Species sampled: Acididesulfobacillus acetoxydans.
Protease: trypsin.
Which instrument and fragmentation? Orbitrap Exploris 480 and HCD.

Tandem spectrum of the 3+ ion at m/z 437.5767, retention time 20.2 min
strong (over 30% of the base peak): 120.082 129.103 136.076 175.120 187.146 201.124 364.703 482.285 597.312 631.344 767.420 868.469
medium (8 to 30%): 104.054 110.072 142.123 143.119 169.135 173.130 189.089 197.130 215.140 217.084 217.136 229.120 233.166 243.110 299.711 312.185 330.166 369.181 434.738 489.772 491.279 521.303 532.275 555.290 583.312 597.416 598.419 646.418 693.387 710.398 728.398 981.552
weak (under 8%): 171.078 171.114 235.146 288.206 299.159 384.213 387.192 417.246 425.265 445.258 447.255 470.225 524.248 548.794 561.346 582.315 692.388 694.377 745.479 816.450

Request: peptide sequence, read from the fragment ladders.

The neutral mass of the precursor (m/z 437.5767, 3+) is 1309.708 Da.

y series, C-terminal residue first, counted from water plus a proton (19.018):
y1 175.120: +156.102 = R
y3 425.265: +250.145 = tentatively H + L/I, order unknown
y4 482.285: +57.020 = G
y5 597.312: +115.027 = D
y6 710.398: +113.086 = L/I
y7 767.420: +57.022 = G
y8 868.469: +101.049 = T
y9 981.552: +113.083 = L/I
Gap between the last y ion and the whole peptide (MH+): 329.16 = a stretch that the mass alone does not identify

b ions read from the N-terminal end; the starting point is a proton (1.007):
b2 215.140: +214.133 = tentatively L/I + T, order unknown
b3 330.166: +115.026 = D

Reading, N- to C-terminus: <gap 214.133>DLTGLDG<gap 250.145>R (unresolved stretches are given as masses). I and L are not distinguished.

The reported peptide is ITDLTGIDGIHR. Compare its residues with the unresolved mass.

Gap 214.133 -> IT (214.132)
Gap 250.145 -> IH (250.143)
Its calculated mass is 1309.699 Da, and the precursor gives 1309.708.

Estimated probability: 99%
Explained peaks: 110.072 imm(H), 143.119 internal-GI-CO, 171.114 internal-GI, 175.120 y1, 187.146 a2, 189.089 internal-TD-CO, 197.130 b2-H2O, 201.124 internal-DL-CO, 215.140 b2, 217.084 internal-TD, 229.120 internal-DL, 299.159 y5²⁺, 330.166 b3, 384.213 y7²⁺, 387.192 internal-DLTG, 425.265 y3, 434.738 y8²⁺, 482.285 y4, 491.279 y9²⁺, 548.794 y10²⁺, 583.312 b6-H2O, 597.312 y5, 692.388 y6-H2O, 710.398 y6, 767.420 y7, 868.469 y8, 981.552 y9
Probable second peptide in the scan: FPVDELR/2 at m/z 438.24, with 288.206 y2, 417.246 y3, 532.275 y4, 631.344 y5, 728.398 y6